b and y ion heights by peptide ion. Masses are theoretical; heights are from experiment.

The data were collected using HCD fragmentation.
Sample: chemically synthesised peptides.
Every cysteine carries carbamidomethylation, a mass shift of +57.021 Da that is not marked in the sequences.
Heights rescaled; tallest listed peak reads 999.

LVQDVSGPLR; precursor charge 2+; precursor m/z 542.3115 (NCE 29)
peak 871.463 999 y8; peak 529.309 740 y5; peak 743.405 663 y7; peak 628.378 333 y6; peak 213.160 311 b2; peak 442.277 300 y4; peak 436.235 174 y8^2; peak 456.245 123 b4
peak 341.218 89 b3; peak 970.532 72 y9; peak 385.256 70 y3; peak 175.119 63 y1; peak 555.314 30 b5; peak 485.769 28 y9^2; peak 314.692 25 y6^2; peak 642.346 8 b6
peak 265.158 8 y5^2

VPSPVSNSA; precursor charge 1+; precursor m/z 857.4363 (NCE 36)
peak 284.160 999 b3; peak 197.128 971 b2; peak 381.213 600 b4; peak 574.283 536 y6; peak 758.368 166 y8; peak 480.282 142 b5; peak 177.087 94 y2

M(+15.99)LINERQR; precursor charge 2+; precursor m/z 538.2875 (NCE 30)
peak 175.119 999 y1; peak 459.279 401 y3; peak 261.127 239 b2; peak 374.211 206 b3; peak 408.228 185 y6^2; peak 303.178 177 y2; peak 702.364 165 y5; peak 901.456 145 b7
peak 464.770 113 y7^2; peak 617.296 99 b5

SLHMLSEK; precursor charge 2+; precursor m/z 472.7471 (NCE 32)
peak 372.689 999 y6^2; peak 607.312 417 y5; peak 744.371 354 y6; peak 338.182 302 b3; peak 476.271 226 y4; peak 147.113 211 y1; peak 363.187 189 y3; peak 469.223 180 b4
peak 429.231 75 y7^2; peak 582.307 67 b5; peak 276.155 58 y2; peak 201.123 54 b2; peak 669.339 30 b6; peak 798.381 11 b7; peak 857.455 7 y7; peak 335.173 1 b6^2

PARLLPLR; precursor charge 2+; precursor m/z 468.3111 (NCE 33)
peak 175.119 999 y1; peak 551.366 390 b5; peak 324.713 340 b6^2; peak 611.424 323 y5; peak 761.503 318 b7; peak 385.256 237 y3; peak 498.340 173 y4; peak 325.198 155 b3
peak 169.097 107 b2; peak 438.282 92 b4; peak 384.266 87 y6^2; peak 276.187 85 b5^2; peak 419.785 82 y7^2; peak 648.419 37 b6; peak 381.255 29 b7^2; peak 288.203 20 y2

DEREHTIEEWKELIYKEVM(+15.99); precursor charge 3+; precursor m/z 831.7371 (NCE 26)
peak 166.053 999 y1; peak 904.944 969 b14^2; peak 727.339 940 b11^2; peak 791.860 909 b12^2; peak 848.402 868 b13^2; peak 685.323 799 y5; peak 570.252 721 b9^2; peak 798.407 687 y6
peak 1040.533 682 y8; peak 677.857 644 y10^2; peak 663.291 608 b10^2; peak 1115.045 549 b17^2; peak 265.122 522 y2; peak 1164.579 456 b18^2; peak 986.476 431 b15^2; peak 584.818 369 y9^2
peak 1139.496 363 b9; peak 911.491 348 y7; peak 522.259 301 y4; peak 1050.523 282 b16^2; peak 1168.628 221 y9; peak 881.411 204 b7; peak 742.379 195 y11^2; peak 505.731 174 b8^2
peak 1010.454 173 b8; peak 394.164 165 y3; peak 1325.576 135 b10; peak 334.143 115 b5^2; peak 441.209 85 b7^2

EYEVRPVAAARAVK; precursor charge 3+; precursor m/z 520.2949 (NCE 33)
peak 633.886 999 y12^2; peak 569.364 531 y11^2; peak 147.113 393 y1; peak 519.830 329 y10^2; peak 686.431 236 y7; peak 715.417 222 y13^2; peak 615.394 215 y6; peak 706.886 125 b13^2
peak 544.357 112 y5; peak 882.552 85 y9; peak 441.780 76 y9^2; peak 293.113 68 b2; peak 308.200 57 y6^2; peak 317.218 54 y3; peak 343.719 40 y7^2; peak 785.499 37 y8
peak 246.181 33 y2; peak 677.325 26 b5; peak 621.833 26 b11^2; peak 159.113 16 y3^2